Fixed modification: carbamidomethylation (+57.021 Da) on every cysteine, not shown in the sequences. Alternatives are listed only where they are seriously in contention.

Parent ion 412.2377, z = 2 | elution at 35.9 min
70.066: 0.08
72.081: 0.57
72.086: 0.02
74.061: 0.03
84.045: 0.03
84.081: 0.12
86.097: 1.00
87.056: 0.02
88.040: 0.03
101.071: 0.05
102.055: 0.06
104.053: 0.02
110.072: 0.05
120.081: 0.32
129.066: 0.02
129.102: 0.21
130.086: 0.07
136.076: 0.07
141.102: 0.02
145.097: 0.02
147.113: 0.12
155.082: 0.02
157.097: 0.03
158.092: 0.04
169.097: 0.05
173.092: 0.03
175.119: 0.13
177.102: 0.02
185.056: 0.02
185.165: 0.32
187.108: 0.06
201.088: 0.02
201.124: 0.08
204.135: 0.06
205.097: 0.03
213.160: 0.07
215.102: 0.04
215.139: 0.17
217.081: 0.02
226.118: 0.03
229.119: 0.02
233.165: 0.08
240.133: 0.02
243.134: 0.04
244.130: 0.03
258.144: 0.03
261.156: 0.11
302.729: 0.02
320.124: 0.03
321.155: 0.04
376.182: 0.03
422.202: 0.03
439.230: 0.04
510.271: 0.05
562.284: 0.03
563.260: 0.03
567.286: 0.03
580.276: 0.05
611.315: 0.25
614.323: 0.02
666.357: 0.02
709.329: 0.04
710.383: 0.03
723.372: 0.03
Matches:
1) LVTATYR [secure, 99%]
Modifications: none
Molecular formula: C37H62N10O11
Calculated mass: 822.4600 Da
Precursor error: +1.1 ppm
Bonds covered: 5 of 6
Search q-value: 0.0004
Organism: Caenorhabditis elegans
Neutral mass: 822.461 Da
Annotation: immonium L/I (86.097) | immonium V (72.081) | a2 (185.165) | y5 (611.315) | y1 (175.119) | int(VT) (201.124) | immonium Y (136.076) | b2 (213.160) | y4 (510.271) | y3 (439.230) | y1-NH3 (158.092) | y2-NH3 (321.155) | int(TA) (173.092) | y6 (710.383) | y3-NH3 (422.202) | immonium T (74.061) | int(TA-CO) (145.097) | int(TA-H2O) (155.082)

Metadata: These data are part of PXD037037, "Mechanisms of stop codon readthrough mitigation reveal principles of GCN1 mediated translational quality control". Species listed for the study: Caenorhabditis elegans and Homo sapiens. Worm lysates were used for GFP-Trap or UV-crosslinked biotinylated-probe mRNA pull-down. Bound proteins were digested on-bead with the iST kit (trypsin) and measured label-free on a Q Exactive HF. The digesting enzyme was trypsin. Measured on Q Exactive HF (HCD).